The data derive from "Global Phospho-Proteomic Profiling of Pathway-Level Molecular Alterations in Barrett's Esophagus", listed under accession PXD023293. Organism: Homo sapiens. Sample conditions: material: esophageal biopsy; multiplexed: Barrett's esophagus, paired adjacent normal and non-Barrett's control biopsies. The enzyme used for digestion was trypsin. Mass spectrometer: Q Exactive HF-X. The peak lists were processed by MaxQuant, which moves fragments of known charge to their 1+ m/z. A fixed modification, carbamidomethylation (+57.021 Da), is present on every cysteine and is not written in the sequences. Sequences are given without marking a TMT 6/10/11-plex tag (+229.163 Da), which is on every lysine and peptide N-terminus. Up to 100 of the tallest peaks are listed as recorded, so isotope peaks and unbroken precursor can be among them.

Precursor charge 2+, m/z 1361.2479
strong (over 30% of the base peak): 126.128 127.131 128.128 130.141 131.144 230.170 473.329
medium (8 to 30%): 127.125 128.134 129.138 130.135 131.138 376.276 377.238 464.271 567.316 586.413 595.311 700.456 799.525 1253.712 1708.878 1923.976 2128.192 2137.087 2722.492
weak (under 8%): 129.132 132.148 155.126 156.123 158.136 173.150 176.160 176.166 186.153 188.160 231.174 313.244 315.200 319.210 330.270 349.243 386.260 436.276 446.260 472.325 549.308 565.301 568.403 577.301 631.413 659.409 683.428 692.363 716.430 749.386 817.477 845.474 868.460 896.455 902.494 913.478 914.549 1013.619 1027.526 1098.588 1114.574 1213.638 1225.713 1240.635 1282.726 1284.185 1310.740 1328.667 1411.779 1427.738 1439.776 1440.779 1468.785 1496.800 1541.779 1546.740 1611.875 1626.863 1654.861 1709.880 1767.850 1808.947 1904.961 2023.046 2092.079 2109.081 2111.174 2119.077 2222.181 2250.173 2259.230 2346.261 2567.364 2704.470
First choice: FSMPGFKGEGPDVDVNLPK
Estimated confidence: 0.99
Close rivals: n/a
PTMs: only the fixed ones; Calculated monoisotopic mass: 2720.4816 Da; Intensity explained: 78%; Bonds covered: 17 of 18; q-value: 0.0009; Protein match: Neuroblast differentiation-associated protein AHNAK (AHNAK, Q09666); Organism: Homo sapiens; Precursor neutral mass: 2720.481 Da
Peak labels:
- y1 +K, 376.276
- y2 +P, 473.329
- y3 +L, 586.413
- y4 +N, 700.456
- y5 +V, 799.525
- y6 +D, 914.549
- y7 +V, 1013.619
- y10 +GPD, 1282.726
- y12 +GE, 1468.785
- b1 +F, 377.238
- b2 +S, 464.271
- b3 +M, 595.311
- b4 +P, 692.363
- b5 +G, 749.386
- b6 +F, 896.455
- b7 +K, 1253.712
- b8 +G, 1310.740
- b9 +E, 1439.776
- b10 +G, 1496.800
- b12 +PD, 1708.878
- y3-18, 568.403
- y4-17, 683.428
- b2-18, 446.260
- b3-18, 577.301
- b14-18, 1904.961
- b16-17, 2119.077
- a1, 349.243
- a2, 436.276
- a3, 567.316
- a6, 868.460
- a7, 1225.713
- a9, 1411.779
- int(PGFK), 659.409
- int(PGFKG), 716.430
- int(PGFKGE), 845.474
- whole tag, 230.170
- reporter ion, 126.128
- reporter ion, 127.125
- reporter ion, 127.131
- reporter ion, 128.128
- reporter ion, 128.134
- reporter ion, 129.132
- reporter ion, 129.138
- reporter ion, 130.135
- reporter ion, 130.141
- reporter ion, 131.138
- reporter ion, 131.144
- reporter ion M+1, 132.148
- whole tag M+1, 231.174
- b9 M+1, 1440.779
- b12 M+1, 1709.880